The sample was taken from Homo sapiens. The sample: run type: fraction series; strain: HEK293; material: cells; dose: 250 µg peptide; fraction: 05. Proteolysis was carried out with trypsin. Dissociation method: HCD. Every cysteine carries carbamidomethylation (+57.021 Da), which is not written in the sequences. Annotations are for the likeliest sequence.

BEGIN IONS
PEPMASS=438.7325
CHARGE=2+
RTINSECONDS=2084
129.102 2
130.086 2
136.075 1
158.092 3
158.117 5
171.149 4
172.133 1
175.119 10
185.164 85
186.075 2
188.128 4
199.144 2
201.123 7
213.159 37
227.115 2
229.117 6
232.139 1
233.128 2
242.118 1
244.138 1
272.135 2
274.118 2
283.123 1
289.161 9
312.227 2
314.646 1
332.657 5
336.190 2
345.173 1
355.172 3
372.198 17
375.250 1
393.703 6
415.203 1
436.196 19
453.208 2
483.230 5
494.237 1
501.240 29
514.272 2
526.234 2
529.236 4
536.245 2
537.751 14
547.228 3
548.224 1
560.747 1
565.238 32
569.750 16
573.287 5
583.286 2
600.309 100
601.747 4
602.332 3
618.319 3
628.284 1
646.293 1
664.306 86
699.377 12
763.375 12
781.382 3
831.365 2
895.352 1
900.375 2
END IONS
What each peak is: 175.12 (y1+), 232.14 (y2+), 289.16 (y3+), 436.20 (y4+), 565.24 (y5+), 283.12 (y5++), 664.31 (y6+), 332.66 (y6++), 763.38 (y7+), 213.16 (b2+), 312.23 (b3+), 158.09 (y1-NH3+), 272.14 (y3-NH3+), 372.20 (y4-CH4SO+), 501.24 (y5-CH4SO+), 547.23 (y5-H2O+), 274.12 (y5-H2O++), 600.31 (y6-CH4SO+), 646.29 (y6-H2O+), 699.38 (y7-CH4SO+), 185.16 (a2+), 171.15 (internal VV-CO), 199.14 (internal VV), 201.12 (internal VE-CO), 229.12 (internal VE)
Rank 1: LVVEM[Oxidation]GGR (confident)
PTMs: oxidation on M5
Molecular formula: C36H65N11O12S
Theoretical neutral mass: 875.4535 Da
Neutral mass: 875.450 Da